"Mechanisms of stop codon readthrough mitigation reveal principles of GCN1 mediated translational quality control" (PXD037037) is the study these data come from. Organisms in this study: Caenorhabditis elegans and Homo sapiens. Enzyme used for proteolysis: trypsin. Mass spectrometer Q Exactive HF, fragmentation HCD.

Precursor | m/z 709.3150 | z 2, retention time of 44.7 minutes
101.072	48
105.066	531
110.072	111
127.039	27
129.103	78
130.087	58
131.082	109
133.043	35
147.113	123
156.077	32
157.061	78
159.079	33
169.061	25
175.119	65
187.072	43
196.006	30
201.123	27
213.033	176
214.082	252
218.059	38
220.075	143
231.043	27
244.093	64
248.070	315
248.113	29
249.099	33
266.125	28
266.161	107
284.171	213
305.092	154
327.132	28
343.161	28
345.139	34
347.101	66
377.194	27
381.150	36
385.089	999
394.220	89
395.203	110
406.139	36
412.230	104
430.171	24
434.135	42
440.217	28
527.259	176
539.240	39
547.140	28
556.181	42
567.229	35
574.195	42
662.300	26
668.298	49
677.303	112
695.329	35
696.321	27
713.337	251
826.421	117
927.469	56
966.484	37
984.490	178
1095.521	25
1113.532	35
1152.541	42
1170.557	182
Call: SC[+57.0215]GEGTIWDQHK (confidence 0.99)
Modifications: carbamidomethylation on C2
Theoretical neutral mass: 1416.6092 Da
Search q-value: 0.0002
Taxon: Caenorhabditis elegans
Peak identities:
101.072	48 [imm. Q]
105.066	531 [none]
110.072	111 [imm. H]
127.039	27 [none]
129.103	78 [y1-H2O]
130.087	58 [y1-NH3]
131.082	109 [none]
133.043	35 [imm. C(cam)]
147.113	123 [y1]
156.077	32 [none]
157.061	78 [none]
159.079	33 [none]
169.061	25 [internal GE-H2O]
175.119	65 [none]
187.072	43 [internal GE]
196.006	30 [none]
201.123	27 [none]
213.033	176 [none]
214.082	252 [none]
218.059	38 [internal C[+57.0215]G]
220.075	143 [a2]
231.043	27 [none]
244.093	64 [internal DQ]
248.070	315 [b2]
248.113	29 [none]
249.099	33 [none]
266.125	28 [internal QH]
266.161	107 [y2-H2O]
284.171	213 [y2]
305.092	154 [b3]
327.132	28 [none]
343.161	28 [none]
345.139	34 [internal GEGT]
347.101	66 [internal C[+57.0215]GE]
377.194	27 [none]
381.150	36 [internal DQH]
385.089	999 [none]
394.220	89 [y3-H2O]
395.203	110 [y3-NH3]
406.139	36 [a4]
412.230	104 [y3]
430.171	24 [internal WDQ]
434.135	42 [b4]
440.217	28 [none]
527.259	176 [y4]
539.240	39 [none]
547.140	28 [none]
556.181	42 [none]
567.229	35 [internal WDQH]
574.195	42 [b6-H2O]
662.300	26 [none]
668.298	49 [none]
677.303	112 [none]
695.329	35 [y5-H2O]
696.321	27 [none]
713.337	251 [y5]
826.421	117 [y6]
927.469	56 [y7]
966.484	37 [y8-H2O]
984.490	178 [y8]
1095.521	25 [y9-H2O]
1113.532	35 [y9]
1152.541	42 [y10-H2O]
1170.557	182 [y10]